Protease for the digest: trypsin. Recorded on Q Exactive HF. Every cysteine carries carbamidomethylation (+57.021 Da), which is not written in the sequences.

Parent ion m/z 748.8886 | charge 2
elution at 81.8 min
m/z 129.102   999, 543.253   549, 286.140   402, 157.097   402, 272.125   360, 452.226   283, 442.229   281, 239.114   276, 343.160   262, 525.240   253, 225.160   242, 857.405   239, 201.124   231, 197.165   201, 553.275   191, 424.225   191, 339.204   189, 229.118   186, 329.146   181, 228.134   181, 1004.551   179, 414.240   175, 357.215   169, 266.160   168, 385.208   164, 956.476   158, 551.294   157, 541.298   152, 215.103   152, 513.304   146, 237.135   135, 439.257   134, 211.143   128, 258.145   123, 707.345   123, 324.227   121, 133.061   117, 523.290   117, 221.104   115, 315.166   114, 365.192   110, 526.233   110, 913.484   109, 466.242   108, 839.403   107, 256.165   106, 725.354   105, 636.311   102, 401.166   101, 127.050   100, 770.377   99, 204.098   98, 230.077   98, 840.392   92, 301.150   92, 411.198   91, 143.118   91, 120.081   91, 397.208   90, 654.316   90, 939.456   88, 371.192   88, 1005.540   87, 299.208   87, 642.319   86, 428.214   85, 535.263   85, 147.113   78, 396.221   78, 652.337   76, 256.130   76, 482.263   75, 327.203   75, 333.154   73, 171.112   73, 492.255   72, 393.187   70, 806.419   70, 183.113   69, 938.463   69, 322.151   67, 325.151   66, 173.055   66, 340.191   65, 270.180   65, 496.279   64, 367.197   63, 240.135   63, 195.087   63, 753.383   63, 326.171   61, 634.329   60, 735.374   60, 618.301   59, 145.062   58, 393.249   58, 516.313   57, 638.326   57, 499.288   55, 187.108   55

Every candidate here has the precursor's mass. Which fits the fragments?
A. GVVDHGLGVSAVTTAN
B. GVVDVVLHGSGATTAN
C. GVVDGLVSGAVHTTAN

Candidate C.

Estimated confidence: confident, 99%
Ion assignments: 129.102 -> a2+, 133.061 -> y1+, 157.097 -> b2+, 204.098 -> y2+, 228.134 -> internal GAV, 256.165 -> b3+, 270.180 -> internal GLV, 272.125 -> internal VDG, 286.140 -> internal DGL, 315.166 -> internal VSGA, 357.215 -> internal GLVS, 365.192 -> internal GAVH, 371.192 -> b4+, 385.208 -> internal VDGL, 411.198 -> internal HTTA, 428.214 -> b5+, 513.304 -> a6+, 523.290 -> b6-H2O+, 525.240 -> y5-H2O+, 541.298 -> b6+, 543.253 -> y5+, 642.319 -> y6+, 770.377 -> y8+, 839.403 -> y9-H2O+, 840.392 -> y9-NH3+, 857.405 -> y9+, 938.463 -> y10-H2O+, 939.456 -> y10-NH3+, 956.476 -> y10+